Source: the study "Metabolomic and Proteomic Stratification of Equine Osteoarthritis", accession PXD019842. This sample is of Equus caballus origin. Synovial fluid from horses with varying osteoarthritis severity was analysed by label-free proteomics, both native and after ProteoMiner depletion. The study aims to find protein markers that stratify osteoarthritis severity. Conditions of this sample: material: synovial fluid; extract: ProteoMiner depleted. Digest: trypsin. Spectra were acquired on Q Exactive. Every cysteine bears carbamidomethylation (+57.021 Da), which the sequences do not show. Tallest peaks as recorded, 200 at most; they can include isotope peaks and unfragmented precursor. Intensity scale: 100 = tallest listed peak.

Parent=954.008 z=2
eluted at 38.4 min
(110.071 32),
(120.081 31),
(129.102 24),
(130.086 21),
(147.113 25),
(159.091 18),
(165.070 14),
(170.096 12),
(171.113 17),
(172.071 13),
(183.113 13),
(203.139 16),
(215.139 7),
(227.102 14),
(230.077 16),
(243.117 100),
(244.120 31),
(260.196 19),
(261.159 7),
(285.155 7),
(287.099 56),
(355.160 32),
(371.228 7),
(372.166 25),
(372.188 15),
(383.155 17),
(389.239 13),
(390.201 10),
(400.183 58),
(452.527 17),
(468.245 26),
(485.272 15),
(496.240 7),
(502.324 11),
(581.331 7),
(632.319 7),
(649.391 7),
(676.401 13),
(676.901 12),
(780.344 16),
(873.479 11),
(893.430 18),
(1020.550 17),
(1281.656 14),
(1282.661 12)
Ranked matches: {"IGNDLLNFFSHFIELK": "confident, 99%"}
Chemical formula: C91H135N21O24
Bond coverage: 11 of 15
Protein's organism: Equus caballus
Measured neutral mass: 1906.001 Da
Order not fixed by the main ion series: I1-G2, N7-F8, S10-H11
Identified fragments:
  110.071 imm(H)
  120.081 imm(F)
  129.102 y1-H2O+
  130.086 y1-NH3+
  147.113 y1+
  171.113 b2+
  260.196 y2+
  285.155 b3+
  287.099 internal-GND
  371.228 y3-H2O+
  372.166 internal-FSH
  372.188 a4+
  383.155 b4-NH3+
  389.239 y3+
  390.201 internal-FIE
  400.183 b4+
  496.240 b5-NH3+
  502.324 y4+
  649.391 y5+
  873.479 y7+
  1020.550 y8+
  1281.656 y10+
  1282.661 y10+ 13C